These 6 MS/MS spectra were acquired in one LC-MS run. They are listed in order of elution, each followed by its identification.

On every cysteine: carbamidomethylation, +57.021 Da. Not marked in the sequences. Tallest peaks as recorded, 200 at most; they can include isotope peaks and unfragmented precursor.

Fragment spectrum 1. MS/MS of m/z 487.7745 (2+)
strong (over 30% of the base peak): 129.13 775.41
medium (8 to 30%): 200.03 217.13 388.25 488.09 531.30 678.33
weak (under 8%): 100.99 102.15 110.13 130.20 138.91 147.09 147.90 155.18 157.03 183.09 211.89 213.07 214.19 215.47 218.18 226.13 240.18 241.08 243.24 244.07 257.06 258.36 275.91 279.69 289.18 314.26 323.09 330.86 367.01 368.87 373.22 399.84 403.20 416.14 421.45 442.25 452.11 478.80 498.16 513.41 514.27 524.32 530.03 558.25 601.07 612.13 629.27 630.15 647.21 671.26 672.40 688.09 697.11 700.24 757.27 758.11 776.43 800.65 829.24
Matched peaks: y1 at 147.09, y3 at 289.18, y4 at 403.20, y5 at 531.30, y6 at 678.33, y7 at 775.41, y7(2+) at 388.25, b2 at 200.03, y1-H2O at 129.13, p-H2O(2+) at 478.80, y7 iso1 at 776.43
Candidate: AKPFQNAAK
Reliability: 99%
Modifications: none; Backbone bonds with an ion: 6 of 8; Residues whose order the peaks leave open: A1-K2

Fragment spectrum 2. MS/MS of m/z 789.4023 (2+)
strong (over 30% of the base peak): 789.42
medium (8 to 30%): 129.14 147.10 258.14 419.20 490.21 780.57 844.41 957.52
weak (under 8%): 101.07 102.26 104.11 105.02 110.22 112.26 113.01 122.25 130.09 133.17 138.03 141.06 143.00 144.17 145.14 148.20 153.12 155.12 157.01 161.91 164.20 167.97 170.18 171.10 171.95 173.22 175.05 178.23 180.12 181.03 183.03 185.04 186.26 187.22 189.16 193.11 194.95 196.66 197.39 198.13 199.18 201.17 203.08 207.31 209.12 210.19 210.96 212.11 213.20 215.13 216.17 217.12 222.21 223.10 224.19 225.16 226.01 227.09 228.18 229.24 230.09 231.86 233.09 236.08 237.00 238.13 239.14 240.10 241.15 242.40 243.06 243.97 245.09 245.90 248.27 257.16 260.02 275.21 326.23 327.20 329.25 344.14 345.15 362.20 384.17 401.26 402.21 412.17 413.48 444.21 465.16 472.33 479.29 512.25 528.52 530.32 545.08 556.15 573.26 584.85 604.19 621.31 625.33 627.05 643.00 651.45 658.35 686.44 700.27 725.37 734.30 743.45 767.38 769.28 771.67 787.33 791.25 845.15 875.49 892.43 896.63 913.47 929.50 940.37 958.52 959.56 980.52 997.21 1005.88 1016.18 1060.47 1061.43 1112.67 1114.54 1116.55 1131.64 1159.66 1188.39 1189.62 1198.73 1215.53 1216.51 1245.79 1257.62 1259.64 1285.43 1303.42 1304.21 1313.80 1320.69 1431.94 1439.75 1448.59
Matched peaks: y1 at 147.10, y2 at 275.21, y3 at 362.20, y4 at 419.20, y5 at 490.21, y6 at 621.31, y7 at 734.30, y9 at 892.43, b2 at 258.14, b4 at 444.21, b5 at 573.26, b6 at 686.44, b7 at 787.33, b8 at 844.41, b9 at 957.52, b9(2+) at 479.29, b12 at 1216.51, y1-H2O at 129.14, y2-H2O at 257.16, y3-H2O at 344.14, y4-H2O at 401.26, y5-H2O at 472.33, y6-NH3 at 604.19, y9-NH3 at 875.49, y11-H2O at 1116.55, b2-H2O at 240.10, b2-NH3 at 241.15, b5-NH3 at 556.15, b7-H2O at 769.28, a6 at 658.35, a11 at 1131.64, p-H2O(2+) at 780.57, immonium M at 104.11, b9 iso1 at 958.52
Candidate: TRGEELTGLMAGSQK
Reliability: 99%
Modifications: none; Backbone bonds with an ion: 12 of 14; Residues whose order the peaks leave open: T1-R2, G3-E4

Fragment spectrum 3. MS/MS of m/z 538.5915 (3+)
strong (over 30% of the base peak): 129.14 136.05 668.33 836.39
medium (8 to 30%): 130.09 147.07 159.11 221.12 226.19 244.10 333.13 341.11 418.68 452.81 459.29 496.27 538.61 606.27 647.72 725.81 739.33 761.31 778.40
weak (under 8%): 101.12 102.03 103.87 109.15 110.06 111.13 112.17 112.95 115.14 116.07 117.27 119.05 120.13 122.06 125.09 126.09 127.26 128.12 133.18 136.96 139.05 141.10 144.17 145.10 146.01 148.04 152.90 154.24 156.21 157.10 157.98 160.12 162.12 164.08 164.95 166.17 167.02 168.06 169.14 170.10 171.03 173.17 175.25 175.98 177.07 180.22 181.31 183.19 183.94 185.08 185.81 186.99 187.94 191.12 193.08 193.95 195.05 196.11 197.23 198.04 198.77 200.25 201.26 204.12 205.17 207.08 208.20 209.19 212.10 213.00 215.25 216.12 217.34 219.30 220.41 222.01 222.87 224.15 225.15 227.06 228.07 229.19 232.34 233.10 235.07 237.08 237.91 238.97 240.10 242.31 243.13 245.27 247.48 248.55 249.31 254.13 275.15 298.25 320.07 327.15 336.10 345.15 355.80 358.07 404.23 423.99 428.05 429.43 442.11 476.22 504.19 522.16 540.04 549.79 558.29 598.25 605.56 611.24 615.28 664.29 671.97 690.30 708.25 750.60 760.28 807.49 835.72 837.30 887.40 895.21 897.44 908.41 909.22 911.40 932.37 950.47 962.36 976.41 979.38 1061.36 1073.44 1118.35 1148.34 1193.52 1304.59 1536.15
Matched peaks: y1 at 147.07, y2 at 333.13, y3 at 496.27, y4 at 611.24, y5 at 668.33, y6 at 739.33, y7 at 836.39, y7(2+) at 418.68, y8 at 950.47, y11(2+) at 647.72, b2 at 221.12, b3 at 320.07, b6 at 664.29, b7 at 778.40, y1-H2O at 129.14, y12-H2O(3+) at 459.29, b7-NH3 at 761.31, a2 at 193.08, immonium Y at 136.05, immonium W at 159.11, y7 iso1 at 837.30
Candidate: YGVTDKNPAGDYWK
Reliability: 99%
Modifications: none; Backbone bonds with an ion: 10 of 13; Residues whose order the peaks leave open: Y1-G2, T4-K6

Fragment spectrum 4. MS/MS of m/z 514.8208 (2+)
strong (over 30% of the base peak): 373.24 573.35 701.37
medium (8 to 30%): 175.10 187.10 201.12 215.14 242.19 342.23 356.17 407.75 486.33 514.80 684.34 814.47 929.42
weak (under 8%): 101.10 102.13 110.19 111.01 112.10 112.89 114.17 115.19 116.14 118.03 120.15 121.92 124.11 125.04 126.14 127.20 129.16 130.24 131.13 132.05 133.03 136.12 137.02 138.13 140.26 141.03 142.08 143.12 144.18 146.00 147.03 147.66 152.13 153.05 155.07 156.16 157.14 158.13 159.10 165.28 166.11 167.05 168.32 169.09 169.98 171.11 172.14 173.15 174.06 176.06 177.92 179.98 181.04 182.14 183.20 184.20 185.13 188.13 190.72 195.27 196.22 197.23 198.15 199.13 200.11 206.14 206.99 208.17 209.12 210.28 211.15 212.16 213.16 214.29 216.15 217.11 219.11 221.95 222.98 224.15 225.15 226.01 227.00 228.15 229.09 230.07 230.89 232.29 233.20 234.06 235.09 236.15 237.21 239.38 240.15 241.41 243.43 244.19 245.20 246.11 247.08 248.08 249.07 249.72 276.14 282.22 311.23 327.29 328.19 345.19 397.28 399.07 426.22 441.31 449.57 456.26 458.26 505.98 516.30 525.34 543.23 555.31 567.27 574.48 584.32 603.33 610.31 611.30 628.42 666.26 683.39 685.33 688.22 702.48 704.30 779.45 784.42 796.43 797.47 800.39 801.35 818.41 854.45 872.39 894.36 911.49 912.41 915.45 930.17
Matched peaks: y2 at 276.14, y3 at 373.24, y5 at 573.35, y6 at 701.37, y7 at 814.47, y7(2+) at 407.75, b2 at 215.14, b3 at 328.19, y3-NH3 at 356.17, y6-H2O at 683.39, y6-NH3 at 684.34, y6-H2O(2+) at 342.23, y7-NH3 at 797.47, b3-NH3 at 311.23, a2 at 187.10, p-H2O(2+) at 505.98, y5 iso1 at 574.48, y6-NH3 iso1 at 685.33, y6 iso1 at 702.48
Candidate: TILKVTPEK
Reliability: 99%
Modifications: none; Backbone bonds with an ion: 5 of 8; Residues whose order the peaks leave open: T1-I2, V5-T6, E8-K9

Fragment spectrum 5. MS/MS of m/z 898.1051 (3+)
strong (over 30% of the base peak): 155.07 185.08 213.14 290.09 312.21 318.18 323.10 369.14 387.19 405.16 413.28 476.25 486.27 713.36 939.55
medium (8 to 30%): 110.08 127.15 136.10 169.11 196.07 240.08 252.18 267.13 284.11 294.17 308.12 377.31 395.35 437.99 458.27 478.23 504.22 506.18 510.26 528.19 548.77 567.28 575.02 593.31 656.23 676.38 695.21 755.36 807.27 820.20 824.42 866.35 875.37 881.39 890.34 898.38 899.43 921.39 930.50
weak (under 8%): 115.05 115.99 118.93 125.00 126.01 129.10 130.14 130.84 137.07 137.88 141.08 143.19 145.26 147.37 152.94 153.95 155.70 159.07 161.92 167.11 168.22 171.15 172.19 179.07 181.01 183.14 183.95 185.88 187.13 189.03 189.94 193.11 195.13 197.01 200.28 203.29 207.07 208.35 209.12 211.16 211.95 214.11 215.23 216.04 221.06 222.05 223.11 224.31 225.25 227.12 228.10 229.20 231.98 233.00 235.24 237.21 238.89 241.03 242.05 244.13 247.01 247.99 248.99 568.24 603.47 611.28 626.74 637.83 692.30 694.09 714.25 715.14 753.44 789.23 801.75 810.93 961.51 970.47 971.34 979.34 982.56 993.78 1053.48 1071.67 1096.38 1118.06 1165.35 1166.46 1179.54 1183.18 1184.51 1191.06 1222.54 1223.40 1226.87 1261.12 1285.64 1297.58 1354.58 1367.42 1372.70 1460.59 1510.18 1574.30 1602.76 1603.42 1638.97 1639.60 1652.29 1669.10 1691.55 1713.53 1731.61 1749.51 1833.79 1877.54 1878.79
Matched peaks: y3 at 413.28, y3(2+) at 207.07, y4 at 528.19, y5 at 656.23, y6 at 713.36, y8 at 970.47, y10 at 1184.51, y11 at 1285.64, y12(3+) at 458.27, y13(3+) at 504.22, y14 at 1638.97, y14(2+) at 820.20, y17(2+) at 939.55, y22(2+) at 1191.06, b2 at 213.14, b3 at 312.21, y1-H2O at 129.10, y4-H2O at 510.26, y7-H2O at 881.39, y17-H2O(2+) at 930.50, b2-H2O at 195.13, b3-H2O at 294.17, b6-H2O at 611.28, a2 at 185.08, a3 at 284.11, immonium H at 110.08, immonium Y at 136.10, immonium W at 159.07, y6 iso1 at 714.25, y8 iso1 at 971.34
Candidate: DPVPGYSVPAAEHSTITAWGKDHEK
Reliability: 98%
Modifications: none; Backbone bonds with an ion: 13 of 24; Residues whose order the peaks leave open: D1-P2, P4-V8, P9-A11, I16-T17, A18-W19, H23-K25

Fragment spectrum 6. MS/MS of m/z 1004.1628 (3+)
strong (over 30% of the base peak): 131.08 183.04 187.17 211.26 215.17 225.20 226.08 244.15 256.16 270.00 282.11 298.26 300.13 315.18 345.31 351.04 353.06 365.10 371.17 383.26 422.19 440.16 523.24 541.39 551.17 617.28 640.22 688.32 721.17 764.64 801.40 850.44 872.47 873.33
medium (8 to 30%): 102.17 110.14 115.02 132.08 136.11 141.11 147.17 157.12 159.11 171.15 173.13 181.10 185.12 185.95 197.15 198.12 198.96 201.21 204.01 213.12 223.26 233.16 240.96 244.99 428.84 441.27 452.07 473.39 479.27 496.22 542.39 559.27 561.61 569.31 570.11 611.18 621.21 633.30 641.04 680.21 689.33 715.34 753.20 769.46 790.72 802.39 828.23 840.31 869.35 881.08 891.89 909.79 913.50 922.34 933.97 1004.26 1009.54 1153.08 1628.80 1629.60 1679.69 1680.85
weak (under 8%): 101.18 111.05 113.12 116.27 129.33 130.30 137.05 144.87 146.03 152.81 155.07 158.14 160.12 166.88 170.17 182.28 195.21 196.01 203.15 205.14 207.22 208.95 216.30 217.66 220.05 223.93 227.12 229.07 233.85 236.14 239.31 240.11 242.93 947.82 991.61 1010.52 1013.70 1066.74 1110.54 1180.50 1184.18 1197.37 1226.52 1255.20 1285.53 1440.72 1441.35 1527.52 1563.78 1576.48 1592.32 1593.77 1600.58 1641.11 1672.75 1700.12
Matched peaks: y1 at 147.17, y2 at 244.15, y6 at 617.28, y7 at 688.32, y8 at 801.40, y9 at 872.47, y10 at 1009.54, y13 at 1180.50, y15 at 1440.72, y15(2+) at 721.17, y16(2+) at 764.64, y17 at 1628.80, y18(2+) at 850.44, y30(2+) at 1441.35, b3 at 300.13, b7 at 715.34, y19-H2O(2+) at 891.89, b3-H2O at 282.11, b5-H2O at 440.16, b6-H2O at 569.31, b24-H2O(2+) at 1153.08, a2 at 215.17, a6 at 559.27, immonium H at 110.14, immonium Y at 136.11, b5-H2O iso1 at 441.27, y7 iso1 at 689.33, y8 iso1 at 802.39, y10 iso1 at 1010.52, y17 iso1 at 1629.60
Candidate: ELGTGEQPLSPTTATSPYGGGHALAGQTSPK
Reliability: 90%
Modifications: none; Backbone bonds with an ion: 15 of 30; Residues whose order the peaks leave open: L2-G3, T4-Q7, P8-T13, P17-Y18, G26-S29

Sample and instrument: Digestion enzyme: trypsin. The instrument used was Orbitrap Fusion Lumos. Fragment tolerance: 0.5 m/z.